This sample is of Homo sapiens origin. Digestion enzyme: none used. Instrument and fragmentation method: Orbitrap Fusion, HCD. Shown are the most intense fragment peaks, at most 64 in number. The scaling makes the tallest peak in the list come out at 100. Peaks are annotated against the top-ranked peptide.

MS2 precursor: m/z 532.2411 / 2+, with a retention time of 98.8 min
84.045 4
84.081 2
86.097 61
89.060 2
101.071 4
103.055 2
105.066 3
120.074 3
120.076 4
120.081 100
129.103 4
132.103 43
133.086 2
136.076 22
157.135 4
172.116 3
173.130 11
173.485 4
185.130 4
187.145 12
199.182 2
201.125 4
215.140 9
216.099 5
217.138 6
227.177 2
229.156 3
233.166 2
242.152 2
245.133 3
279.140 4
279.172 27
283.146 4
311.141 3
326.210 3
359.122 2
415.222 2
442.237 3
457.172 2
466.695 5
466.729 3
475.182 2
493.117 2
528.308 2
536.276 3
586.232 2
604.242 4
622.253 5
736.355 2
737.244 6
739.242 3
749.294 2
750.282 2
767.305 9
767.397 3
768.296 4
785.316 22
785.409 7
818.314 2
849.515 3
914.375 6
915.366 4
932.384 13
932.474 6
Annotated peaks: 84.045: immonium Q-NH3 | 86.097: immonium L/I | 101.071: immonium Q | 120.081: immonium F | 132.103: y1 | 136.076: immonium Y | 216.099: b2 | 279.172: y2 | 283.146: int FY-CO | 311.141: int FY | 442.237: y3 | 457.172: b5-H2O | 475.182: b5 | 604.242: b6-H2O | 622.253: b6 | 767.305: b7-H2O | 768.296: b7-NH3 | 785.316: b7 | 914.375: b8-H2O | 915.366: b8-NH3 | 932.384: b8
Peptide candidates:
- SQDGSFYFL - 99%
PTMs: none | Molecular formula: C50H66N10O16 | Calculated mass: 1062.4658 Da | Intensity explained: 69% | Bonds covered: 5 of 8 | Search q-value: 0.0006 | From protein: Acetyl-CoA carboxylase 1 (ACACA, Q13085) | Protein positions: 428-436 | Organism: Homo sapiens | Measured neutral mass: 1062.468 Da
Likely interfering peptide: ALTEIQEFI [z=2] - 185.130: b2 | 415.222: b4 | 528.308: b5 | 536.276: y4 | 785.409: b7 | 932.474: b8